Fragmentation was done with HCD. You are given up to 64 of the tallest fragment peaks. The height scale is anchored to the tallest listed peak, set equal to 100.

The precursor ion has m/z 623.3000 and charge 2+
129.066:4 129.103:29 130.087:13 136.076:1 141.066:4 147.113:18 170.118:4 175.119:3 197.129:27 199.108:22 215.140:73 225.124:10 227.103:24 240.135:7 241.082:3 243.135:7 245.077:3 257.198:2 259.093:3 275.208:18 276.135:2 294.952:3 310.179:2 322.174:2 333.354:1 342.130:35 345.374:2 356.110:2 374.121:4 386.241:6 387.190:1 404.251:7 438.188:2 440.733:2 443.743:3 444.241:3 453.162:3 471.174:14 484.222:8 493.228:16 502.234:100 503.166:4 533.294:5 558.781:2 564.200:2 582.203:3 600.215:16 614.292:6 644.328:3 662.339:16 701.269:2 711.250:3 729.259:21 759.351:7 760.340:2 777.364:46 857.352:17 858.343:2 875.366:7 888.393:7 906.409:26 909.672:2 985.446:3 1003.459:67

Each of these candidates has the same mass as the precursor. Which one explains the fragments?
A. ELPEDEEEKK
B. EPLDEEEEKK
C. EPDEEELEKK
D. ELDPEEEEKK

Answer: A (ELPEDEEEKK).

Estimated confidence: probable
Ions assigned: 147.113 = y1; 275.208 = y2; 404.251 = y3; 533.294 = y4; 662.339 = y5; 777.364 = y6; 906.409 = y7; 1003.459 = y8; 502.234 = y8^2+; 558.781 = y9^2+; 243.135 = b2; 129.103 = y1-18; 130.087 = y1-17; 257.198 = y2-18; 386.241 = y3-18; 644.328 = y5-18; 759.351 = y6-18; 760.340 = y6-17; 888.393 = y7-18; 985.446 = y8-18; 493.228 = y8-18^2+; 225.124 = b2-18; 322.174 = b3-18; 215.140 = a2; 614.292 = prec-18^2+; 199.108 = internal PE-28; 227.103 = internal PE; 241.082 = internal EE-18; 245.077 = internal ED; 259.093 = internal EE; 342.130 = internal PED; 356.110 = internal EDE-18; 374.121 = internal EDE; 387.190 = internal EEK; 471.174 = internal PEDE; 503.166 = internal EDEE; 600.215 = internal PEDEE; 729.259 = internal PEDEEE